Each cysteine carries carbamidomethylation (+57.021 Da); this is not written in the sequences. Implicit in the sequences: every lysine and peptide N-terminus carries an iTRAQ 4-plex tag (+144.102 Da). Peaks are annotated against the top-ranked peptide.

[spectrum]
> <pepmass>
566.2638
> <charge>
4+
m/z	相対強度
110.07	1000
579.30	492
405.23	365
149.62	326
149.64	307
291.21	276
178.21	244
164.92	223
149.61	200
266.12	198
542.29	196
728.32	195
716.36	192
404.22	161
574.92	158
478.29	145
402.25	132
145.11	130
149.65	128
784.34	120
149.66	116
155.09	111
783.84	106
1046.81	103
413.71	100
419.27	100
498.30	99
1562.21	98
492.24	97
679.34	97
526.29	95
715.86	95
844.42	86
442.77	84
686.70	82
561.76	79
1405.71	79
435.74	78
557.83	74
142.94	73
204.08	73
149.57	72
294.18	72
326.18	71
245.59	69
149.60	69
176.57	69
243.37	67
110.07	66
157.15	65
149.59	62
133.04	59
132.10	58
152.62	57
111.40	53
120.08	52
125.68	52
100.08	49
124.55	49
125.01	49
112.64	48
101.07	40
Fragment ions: y1+ at 291.21 | y2+ at 419.27 | y3+ at 579.30 | y4+ at 716.36 | y5+ at 844.42 | y11++ at 728.32 | b2+ at 405.23 | b3+ at 542.29 | b4+ at 679.34 | y2-NH3+ at 402.25 | y12-NH3++ at 783.84 | b3-CH4SO+ at 478.29 | precursor-H2O++++ at 561.76 | internal AGH at 266.12 | imm Q at 101.07 | imm H at 110.07 | imm C(cam) at 133.04 | cleaved tag at 145.11 | y12-NH3++ isotope at 784.34
Putative peptide: LM(ox)HHQGECAGHQHCQK
How sure: 0.99
Other candidates: none found
Monoisotopic mass: 2261.0244 Da
Error: +0.7 ppm
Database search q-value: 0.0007
Source protein: F-actin-capping protein subunit alpha-3 (Capza3, P70190)
Organism: Mus musculus

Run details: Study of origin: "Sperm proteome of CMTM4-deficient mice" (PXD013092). Organism: Mus musculus. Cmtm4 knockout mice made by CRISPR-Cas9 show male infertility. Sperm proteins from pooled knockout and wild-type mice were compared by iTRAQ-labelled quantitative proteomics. Recorded for this sample: material: sperm; itraq mix: Cmtm4 knockout and wild type. Proteolysis was carried out with trypsin. The spectra were recorded on Q Exactive.